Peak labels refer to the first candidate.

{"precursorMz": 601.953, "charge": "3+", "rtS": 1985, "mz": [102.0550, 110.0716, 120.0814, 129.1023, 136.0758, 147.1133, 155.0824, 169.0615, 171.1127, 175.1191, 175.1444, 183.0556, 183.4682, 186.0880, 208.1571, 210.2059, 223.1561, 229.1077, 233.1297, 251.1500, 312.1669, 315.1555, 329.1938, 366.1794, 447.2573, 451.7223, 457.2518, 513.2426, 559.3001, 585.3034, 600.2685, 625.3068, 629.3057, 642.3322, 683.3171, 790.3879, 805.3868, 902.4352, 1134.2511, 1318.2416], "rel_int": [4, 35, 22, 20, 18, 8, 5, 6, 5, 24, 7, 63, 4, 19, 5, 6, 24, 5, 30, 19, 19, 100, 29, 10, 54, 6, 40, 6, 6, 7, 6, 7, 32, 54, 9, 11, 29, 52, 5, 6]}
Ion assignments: 175.1191: y1 +R | 329.1938: y3 +PG | 457.2518: y5 +GA | 585.3034: y6 +Q | 642.3322: y7 +G | 805.3868: y8 +Y | 902.4352: y9 +P | 451.7223: y9^2 | 251.1500: b2 +HI | 366.1794: b3 +D | 513.2426: b4 +F | 600.2685: b5 +S | 312.1669: y3-17 | 625.3068: y7-17 | 683.3171: b6-18 | 223.1561: a2 | 155.0824: internal PG | 186.0880: internal GQ | 110.0716: H immonium | 120.0814: F immonium | 136.0758: Y immonium
Interpretation: HIDFSTNSPYGQGAPGR
Certainty: very strong, 99%
Mods: none
Elemental formula: C78H114N24O26
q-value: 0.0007
From protein: Small ribosomal subunit protein uS4 N-terminal domain-containing protein (PTTT1_LOCUS29513, A0A8J9X856)
Position in protein: 147-163
Organism: Phaeodactylum tricornutum
Order not shown by the fragments: H1-I2, T6-S8, G13-A14, P15-G16

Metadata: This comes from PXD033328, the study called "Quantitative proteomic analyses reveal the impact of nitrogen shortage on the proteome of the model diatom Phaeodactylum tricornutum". Organism of origin: Phaeodactylum tricornutum. Recorded for this sample: strain: Pt1 CCMP2561; material: cells; time: 7 days. The digesting enzyme was trypsin. Spectra from Q Exactive HF, fragmentation method HCD.